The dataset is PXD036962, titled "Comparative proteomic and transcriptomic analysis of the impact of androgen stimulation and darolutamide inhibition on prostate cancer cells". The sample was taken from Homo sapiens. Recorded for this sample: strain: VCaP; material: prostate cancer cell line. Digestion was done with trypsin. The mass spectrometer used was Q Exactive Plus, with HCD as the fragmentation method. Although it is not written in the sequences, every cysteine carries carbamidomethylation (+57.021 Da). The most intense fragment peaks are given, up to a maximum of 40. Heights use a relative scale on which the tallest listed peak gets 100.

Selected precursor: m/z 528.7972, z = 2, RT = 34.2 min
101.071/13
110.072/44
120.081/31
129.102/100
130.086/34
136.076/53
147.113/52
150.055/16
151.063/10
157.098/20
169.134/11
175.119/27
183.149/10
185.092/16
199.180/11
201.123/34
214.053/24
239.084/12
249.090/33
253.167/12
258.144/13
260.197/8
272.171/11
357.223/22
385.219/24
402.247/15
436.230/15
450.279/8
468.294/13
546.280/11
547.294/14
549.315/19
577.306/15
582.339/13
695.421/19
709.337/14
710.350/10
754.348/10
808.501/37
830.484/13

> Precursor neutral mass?
The calculation (m/z − 1.00728) × 2 returns 1055.580 Da.

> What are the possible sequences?
TM[+15.9949]LINHALK, 0.99

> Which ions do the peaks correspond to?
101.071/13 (?)
110.072/44 (H immonium)
120.081/31 (?)
129.102/100 (y1-18)
130.086/34 (y1-17)
136.076/53 (?)
147.113/52 (y1)
150.055/16 (?)
151.063/10 (?)
157.098/20 (?)
169.134/11 (?)
175.119/27 (?)
183.149/10 (?)
185.092/16 (b2-64)
199.180/11 (?)
201.123/34 (?)
214.053/24 (?)
239.084/12 (?)
249.090/33 (b2)
253.167/12 (?)
258.144/13 (?)
260.197/8 (y2)
272.171/11 (?)
357.223/22 (?)
385.219/24 (?)
402.247/15 (?)
436.230/15 (internal INHA)
450.279/8 (y4-18)
468.294/13 (y4)
546.280/11 (?)
547.294/14 (?)
549.315/19 (?)
577.306/15 (?)
582.339/13 (y5)
695.421/19 (y6)
709.337/14 (b6-17)
710.350/10 (?)
754.348/10 (?)
808.501/37 (y7)
830.484/13 (?)

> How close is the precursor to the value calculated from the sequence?
Theoretical m/z = 528.7972, thus error = +0.1 ppm.

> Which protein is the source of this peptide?
Origin recognition complex subunit 4 (ORC4, O43929), residues 74 to 82.

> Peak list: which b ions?
b2.

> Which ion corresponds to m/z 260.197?
The signal at m/z 260.197 is annotated y2: the last 2 residues (LK), charge 1+.